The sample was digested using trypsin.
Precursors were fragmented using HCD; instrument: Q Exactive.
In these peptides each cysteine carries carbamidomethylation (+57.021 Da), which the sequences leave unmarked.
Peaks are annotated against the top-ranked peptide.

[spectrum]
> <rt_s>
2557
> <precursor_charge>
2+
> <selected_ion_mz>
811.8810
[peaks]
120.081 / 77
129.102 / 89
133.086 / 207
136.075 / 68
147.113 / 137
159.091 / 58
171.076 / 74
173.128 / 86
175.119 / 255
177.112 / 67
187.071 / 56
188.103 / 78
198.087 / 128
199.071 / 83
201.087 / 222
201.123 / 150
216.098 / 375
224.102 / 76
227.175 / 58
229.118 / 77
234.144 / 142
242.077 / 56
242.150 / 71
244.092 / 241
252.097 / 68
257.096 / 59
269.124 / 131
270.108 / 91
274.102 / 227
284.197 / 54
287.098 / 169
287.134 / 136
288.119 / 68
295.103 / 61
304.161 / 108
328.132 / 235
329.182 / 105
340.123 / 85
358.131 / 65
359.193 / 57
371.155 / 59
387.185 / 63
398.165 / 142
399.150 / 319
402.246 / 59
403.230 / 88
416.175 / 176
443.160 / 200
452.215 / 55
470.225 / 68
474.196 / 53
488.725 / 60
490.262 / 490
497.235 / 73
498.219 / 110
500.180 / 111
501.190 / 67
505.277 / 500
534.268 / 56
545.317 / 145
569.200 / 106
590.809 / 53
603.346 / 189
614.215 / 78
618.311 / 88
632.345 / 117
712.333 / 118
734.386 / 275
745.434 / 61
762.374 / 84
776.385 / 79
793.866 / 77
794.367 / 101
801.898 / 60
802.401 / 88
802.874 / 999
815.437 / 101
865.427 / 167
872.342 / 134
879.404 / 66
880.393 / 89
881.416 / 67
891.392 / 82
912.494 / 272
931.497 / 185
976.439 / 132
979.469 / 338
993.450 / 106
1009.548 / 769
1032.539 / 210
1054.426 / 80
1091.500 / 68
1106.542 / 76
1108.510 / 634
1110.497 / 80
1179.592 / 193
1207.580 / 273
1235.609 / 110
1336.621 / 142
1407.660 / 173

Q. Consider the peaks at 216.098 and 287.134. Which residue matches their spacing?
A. Observed 71.036, residue mass 71.037, matched to alanine (A).

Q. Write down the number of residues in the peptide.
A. 14 residues in total.

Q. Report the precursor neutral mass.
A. 1621.747 Da, where the mass equals 2 times (m/z − 1.00728).

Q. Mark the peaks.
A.
* 175.119 = y1 +R
* 304.161 = y2 +E
* 403.230 = y3 +V
* 490.262 = y4 +S
* 603.346 = y5 +I
* 734.386 = y6 +M
* 865.427 = y7 +M
* 979.469 = y8 +N
* 1108.510 = y9 +E
* 1207.580 = y10 +V
* 1336.621 = y11 +E
* 1407.660 = y12 +A
* 216.098 = b2 +QS
* 287.134 = b3 +A
* 416.175 = b4 +E
* 198.087 = b2-H2O
* 199.071 = b2-NH3
* 269.124 = b3-H2O
* 270.108 = b3-NH3
* 398.165 = b4-H2O
* 399.150 = b4-NH3
* 497.235 = b5-H2O
* 498.219 = b5-NH3
* 872.342 = b8-NH3
* 188.103 = a2
* 802.874 = prec-H2O++
* 173.128 = int IS-CO
* 201.087 = int AE
* 201.123 = int IS
* 229.118 = int EV
* 244.092 = int EN
* 288.119 = int SAE
* 387.185 = int SAEV

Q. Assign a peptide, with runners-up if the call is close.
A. QSAEVENMMISVER
Reliability: near certain, 99%
Alternative assignments: none

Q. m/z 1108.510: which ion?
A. The ion observed at m/z 1108.510 is y9. It represents the last 9 residues (ENMMISVER), charge 1+.

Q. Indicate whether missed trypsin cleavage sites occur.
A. None were missed.

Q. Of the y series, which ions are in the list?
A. y1, y2, y3, y4, y5, y6, y7, y8, y9, y10, y11 and y12.